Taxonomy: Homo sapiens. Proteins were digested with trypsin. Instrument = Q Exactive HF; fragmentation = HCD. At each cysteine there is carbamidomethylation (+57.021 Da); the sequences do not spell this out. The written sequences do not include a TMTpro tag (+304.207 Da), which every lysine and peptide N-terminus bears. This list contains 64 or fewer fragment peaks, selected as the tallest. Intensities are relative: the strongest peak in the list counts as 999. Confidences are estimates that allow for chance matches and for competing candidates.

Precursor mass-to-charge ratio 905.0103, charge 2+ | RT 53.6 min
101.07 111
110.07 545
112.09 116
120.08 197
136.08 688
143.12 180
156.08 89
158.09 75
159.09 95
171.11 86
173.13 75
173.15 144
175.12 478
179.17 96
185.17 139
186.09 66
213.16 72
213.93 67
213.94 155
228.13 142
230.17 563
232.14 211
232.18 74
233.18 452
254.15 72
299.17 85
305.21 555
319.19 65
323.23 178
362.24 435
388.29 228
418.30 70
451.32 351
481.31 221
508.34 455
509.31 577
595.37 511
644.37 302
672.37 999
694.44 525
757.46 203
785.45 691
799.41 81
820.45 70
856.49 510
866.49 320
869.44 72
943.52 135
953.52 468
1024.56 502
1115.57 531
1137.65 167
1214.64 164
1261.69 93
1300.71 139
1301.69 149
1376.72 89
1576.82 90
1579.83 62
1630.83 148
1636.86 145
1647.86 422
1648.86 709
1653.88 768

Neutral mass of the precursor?
1808.006 Da, from (m/z − 1.00728) × 2.

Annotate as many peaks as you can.
451.32 y1 +K; 508.34 y2 +G; 595.37 y3 +S; 694.44 y4 +V; 866.49 y6 +GD; 953.52 y7 +S; 1024.56 y8 +A; 1137.65 y9 +I; 1300.71 y10 +Y; 362.24 b1 +G; 509.31 b2 +F; 672.37 b3 +Y; 785.45 b4 +I; 856.49 b5 +A; 943.52 b6 +S; 1115.57 b8 +GD; 1214.64 b9 +V; 481.31 a2; 644.37 a3; 757.46 a4; 120.08 imm(F); 136.08 imm(Y); 305.21 whole tag

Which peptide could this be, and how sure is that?
#1 GFYIASGDVSGK | 99%

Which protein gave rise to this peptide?
WD repeat-containing protein 1 (WDR1, O75083), residues 70 to 81.